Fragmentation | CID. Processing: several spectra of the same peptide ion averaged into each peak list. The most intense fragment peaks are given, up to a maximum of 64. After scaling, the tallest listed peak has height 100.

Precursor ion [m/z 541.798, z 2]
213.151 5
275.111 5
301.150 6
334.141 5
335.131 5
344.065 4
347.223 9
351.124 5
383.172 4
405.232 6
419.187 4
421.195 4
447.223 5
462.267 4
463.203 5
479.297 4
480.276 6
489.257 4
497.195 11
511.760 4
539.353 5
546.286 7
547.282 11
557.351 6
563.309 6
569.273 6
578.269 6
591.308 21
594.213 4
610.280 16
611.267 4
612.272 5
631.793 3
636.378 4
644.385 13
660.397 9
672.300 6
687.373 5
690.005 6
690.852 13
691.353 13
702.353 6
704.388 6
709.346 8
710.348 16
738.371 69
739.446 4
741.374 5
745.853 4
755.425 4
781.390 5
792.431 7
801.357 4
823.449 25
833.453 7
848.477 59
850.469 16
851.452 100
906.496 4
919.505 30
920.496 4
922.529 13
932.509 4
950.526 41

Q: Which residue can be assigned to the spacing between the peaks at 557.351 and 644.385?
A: The match is serine (S): gap 87.034, residue mass 87.032.

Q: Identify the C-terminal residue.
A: K, that is, lysine.

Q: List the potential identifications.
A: YAGFSPISIK
Certainty: confident

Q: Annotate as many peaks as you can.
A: 347.22 y3, 539.35 y5-H2O, 557.35 y5, 644.39 y6, 848.48 y8, 919.51 y9, 920.50 y9 13C

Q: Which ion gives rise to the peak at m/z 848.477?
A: At m/z 848.477: y8, corresponding to the last 8 residues (GFSPISIK), charge 1+.

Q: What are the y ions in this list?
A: y3, y5, y6, y8 and y9.